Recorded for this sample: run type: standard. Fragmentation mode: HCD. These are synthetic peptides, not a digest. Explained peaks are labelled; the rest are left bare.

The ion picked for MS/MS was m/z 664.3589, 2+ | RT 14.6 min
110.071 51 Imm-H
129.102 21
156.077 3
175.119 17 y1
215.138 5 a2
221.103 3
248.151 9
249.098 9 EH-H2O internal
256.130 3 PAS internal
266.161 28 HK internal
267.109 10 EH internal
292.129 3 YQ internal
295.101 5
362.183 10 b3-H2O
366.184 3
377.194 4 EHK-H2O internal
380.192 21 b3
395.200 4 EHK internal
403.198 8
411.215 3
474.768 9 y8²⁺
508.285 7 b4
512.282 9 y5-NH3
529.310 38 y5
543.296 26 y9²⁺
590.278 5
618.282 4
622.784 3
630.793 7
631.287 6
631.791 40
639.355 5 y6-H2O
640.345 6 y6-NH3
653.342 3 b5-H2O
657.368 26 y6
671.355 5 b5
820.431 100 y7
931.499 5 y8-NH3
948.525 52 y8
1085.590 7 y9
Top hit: LEHKYQPASVR
Reliability: 0.99
Mods: none | Calculated mass: 1326.7044 Da | Neutral mass: 1326.703 Da | Residues whose order the peaks leave open: L1-E2, P7-V10